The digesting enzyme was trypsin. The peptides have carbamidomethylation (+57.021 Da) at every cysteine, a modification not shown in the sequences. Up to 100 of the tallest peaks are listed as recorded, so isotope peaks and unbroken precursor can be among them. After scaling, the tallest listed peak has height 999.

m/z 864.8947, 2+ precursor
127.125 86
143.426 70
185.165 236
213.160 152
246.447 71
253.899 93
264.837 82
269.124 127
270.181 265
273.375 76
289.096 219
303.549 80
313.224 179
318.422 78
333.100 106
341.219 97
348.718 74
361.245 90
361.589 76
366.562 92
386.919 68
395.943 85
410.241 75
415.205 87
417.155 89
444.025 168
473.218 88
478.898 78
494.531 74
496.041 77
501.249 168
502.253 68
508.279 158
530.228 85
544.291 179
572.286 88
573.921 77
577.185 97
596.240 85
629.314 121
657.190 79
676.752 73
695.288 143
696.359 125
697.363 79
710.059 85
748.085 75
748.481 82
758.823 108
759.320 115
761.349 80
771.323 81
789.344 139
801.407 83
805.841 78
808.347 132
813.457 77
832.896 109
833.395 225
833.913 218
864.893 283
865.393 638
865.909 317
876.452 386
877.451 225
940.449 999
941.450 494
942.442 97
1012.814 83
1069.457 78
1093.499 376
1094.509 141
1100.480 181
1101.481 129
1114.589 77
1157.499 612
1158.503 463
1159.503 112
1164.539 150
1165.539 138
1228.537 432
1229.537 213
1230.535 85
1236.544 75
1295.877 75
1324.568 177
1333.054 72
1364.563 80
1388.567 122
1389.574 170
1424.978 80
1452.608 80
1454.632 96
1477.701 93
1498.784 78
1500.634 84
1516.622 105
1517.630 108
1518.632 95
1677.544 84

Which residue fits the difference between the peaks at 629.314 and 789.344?
The gap comes to 160.030. The residue that fits is cysteine (C) with carbamidomethylation, residue mass 160.031.

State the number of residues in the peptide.
It has 16 residues.

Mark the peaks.
361.245,y3
508.279,y4
696.359,y6
940.449,y8
1100.480,y9
1157.499,y10
1228.537,y11
1388.567,y12
1516.622,y14
758.823,y14++
808.347,y15++
213.160,b2
270.181,b3
341.219,b4
501.249,b5
572.286,b6
629.314,b7
789.344,b8
876.452,y8-CH4SO
1093.499,y10-CH4SO
1164.539,y11-CH4SO
1324.568,y12-CH4SO
771.323,b8-H2O
185.165,a2
313.224,a4
544.291,a6
761.349,a8
832.896,precursor-CH4SO++
864.893,precursor++
289.096,internal GAC
502.253,b5 isotope
697.363,y6 isotope
759.320,y14++ isotope
877.451,y8-CH4SO isotope
941.450,y8 isotope
1094.509,y10-CH4SO isotope
1101.481,y9 isotope
1158.503,y10 isotope
1159.503,y10 2nd isotope
1165.539,y11-CH4SO isotope
1229.537,y11 isotope
1230.535,y11 2nd isotope
1389.574,y12 isotope
1517.630,y14 isotope
1518.632,y14 2nd isotope

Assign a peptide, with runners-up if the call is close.
LVGACAGCPM(+15.99)STM(+15.99)TLK (99%)

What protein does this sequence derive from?
NifU protein, homolog (cbdbA1730, A0A916NWB4), residues 37 to 52.

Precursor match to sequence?
Since the calculated m/z is 864.8930, the error works out to +2.0 ppm.

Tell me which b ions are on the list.
b2, b3, b4, b5, b6, b7 and b8.

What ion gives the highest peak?
mz=940.449; ion=y8; description=the last 8 residues (PMSTMTLK), charge 1+